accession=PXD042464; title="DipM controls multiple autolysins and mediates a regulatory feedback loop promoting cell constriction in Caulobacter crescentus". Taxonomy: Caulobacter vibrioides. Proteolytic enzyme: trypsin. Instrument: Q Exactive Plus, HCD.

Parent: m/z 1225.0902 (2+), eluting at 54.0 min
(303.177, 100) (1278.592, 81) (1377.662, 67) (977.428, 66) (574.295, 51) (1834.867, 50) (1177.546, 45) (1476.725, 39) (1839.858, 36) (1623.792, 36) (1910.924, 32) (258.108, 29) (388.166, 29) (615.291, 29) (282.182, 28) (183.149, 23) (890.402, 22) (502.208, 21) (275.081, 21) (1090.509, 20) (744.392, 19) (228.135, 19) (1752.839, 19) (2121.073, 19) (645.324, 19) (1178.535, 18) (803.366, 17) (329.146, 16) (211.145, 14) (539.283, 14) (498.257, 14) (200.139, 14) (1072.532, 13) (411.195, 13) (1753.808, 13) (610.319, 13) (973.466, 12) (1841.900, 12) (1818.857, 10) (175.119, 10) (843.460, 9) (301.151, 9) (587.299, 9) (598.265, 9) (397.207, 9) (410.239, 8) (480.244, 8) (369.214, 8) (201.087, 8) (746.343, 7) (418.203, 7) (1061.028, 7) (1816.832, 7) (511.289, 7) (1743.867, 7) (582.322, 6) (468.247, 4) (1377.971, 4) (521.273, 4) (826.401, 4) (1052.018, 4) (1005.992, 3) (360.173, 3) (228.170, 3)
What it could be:
1) AEGAPIASEFVVTSISSGGDGVDQR [99%]
PTMs: none; Molecular formula: C103H165N29O40; Error: -4.5 ppm; Cleavages seen: 20 of 24; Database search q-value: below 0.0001; From protein: Alkaline phosphatase (CCNA_01636, A0A0H3C7W8); Observed mass: 2448.166 Da
Fragment assignments:
(303.177, 100)[y2] (1278.592, 81)[y13] (1377.662, 67)[y14] (977.428, 66)[y10] (574.295, 51)[y5] (1834.867, 50)[unknown] (1177.546, 45)[y12] (1476.725, 39)[y15] (1839.858, 36)[y18] (1623.792, 36)[y16] (1910.924, 32)[y19] (258.108, 29)[b3] (388.166, 29)[unknown] (615.291, 29)[unknown] (282.182, 28)[int. API] (183.149, 23)[int. PI-CO] (890.402, 22)[y9] (502.208, 21)[unknown] (275.081, 21)[unknown] (1090.509, 20)[y11] (744.392, 19)[unknown] (228.135, 19)[unknown] (1752.839, 19)[y17] (2121.073, 19)[unknown] (645.324, 19)[int. PIASEF] (1178.535, 18)[unknown] (803.366, 17)[y8] (329.146, 16)[b4] (211.145, 14)[int. PI] (539.283, 14)[b6] (498.257, 14)[int. PIASE] (200.139, 14)[unknown] (1072.532, 13)[b11] (411.195, 13)[unknown] (1753.808, 13)[unknown] (610.319, 13)[b7] (973.466, 12)[b10] (1841.900, 12)[unknown] (1818.857, 10)[unknown] (175.119, 10)[y1] (843.460, 9)[unknown] (301.151, 9)[a4] (587.299, 9)[unknown] (598.265, 9)[unknown] (397.207, 9)[unknown] (410.239, 8)[unknown] (480.244, 8)[unknown] (369.214, 8)[int. PIAS] (201.087, 8)[b2] (746.343, 7)[y7] (418.203, 7)[y3] (1061.028, 7)[y21++] (1816.832, 7)[unknown] (511.289, 7)[a6] (1743.867, 7)[unknown] (582.322, 6)[a7] (468.247, 4)[unknown] (1377.971, 4)[unknown] (521.273, 4)[b6-H2O] (826.401, 4)[b9] (1052.018, 4)[y21-H2O++] (1005.992, 3)[unknown] (360.173, 3)[unknown] (228.170, 3)[unknown]